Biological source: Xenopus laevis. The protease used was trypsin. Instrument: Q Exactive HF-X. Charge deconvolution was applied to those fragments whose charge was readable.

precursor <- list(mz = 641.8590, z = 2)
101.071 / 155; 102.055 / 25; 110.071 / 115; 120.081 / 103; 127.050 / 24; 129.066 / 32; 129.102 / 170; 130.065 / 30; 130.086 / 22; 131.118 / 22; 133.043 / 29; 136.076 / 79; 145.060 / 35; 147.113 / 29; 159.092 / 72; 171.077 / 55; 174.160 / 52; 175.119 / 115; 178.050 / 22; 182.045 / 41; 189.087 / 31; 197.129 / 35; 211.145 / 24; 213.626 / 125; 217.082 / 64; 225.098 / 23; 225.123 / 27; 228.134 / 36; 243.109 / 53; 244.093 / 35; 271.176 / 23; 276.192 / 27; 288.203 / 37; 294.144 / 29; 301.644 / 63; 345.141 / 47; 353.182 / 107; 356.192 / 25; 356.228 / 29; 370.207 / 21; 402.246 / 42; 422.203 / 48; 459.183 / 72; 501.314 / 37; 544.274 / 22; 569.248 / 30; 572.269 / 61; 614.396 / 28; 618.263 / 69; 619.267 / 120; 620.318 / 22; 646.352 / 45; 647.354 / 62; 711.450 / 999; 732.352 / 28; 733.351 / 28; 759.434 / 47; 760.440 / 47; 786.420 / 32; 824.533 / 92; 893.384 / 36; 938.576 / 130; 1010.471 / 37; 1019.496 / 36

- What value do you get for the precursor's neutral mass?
  Mass (neutral) 1281.703 Da, computed as (m/z − 1.00728) × 2.

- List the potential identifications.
  TDQNLPIVNIR (confidence 99%)

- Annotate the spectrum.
  175.12 (y1+) | 288.20 (y2+) | 402.25 (y3+) | 501.31 (y4+) | 614.40 (y5+) | 711.45 (y6+) | 356.23 (y6++) | 824.53 (y7+) | 938.58 (y8+) | 217.08 (b2+) | 345.14 (b3+) | 459.18 (b4+) | 572.27 (b5+) | 271.18 (y2-NH3+) | 189.09 (a2+) | 544.27 (a5+) | 211.15 (internal-LP) | 228.13 (internal-NL) | 243.11 (internal-QN) | 244.09 (internal-DQ) | 356.19 (internal-QNL) | 101.07 (imm. Q)

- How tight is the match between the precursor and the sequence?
  Calculated m/z: 641.8593; error: -0.5 ppm.

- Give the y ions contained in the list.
  y1, y2, y3, y4, y5, y6, y7 and y8.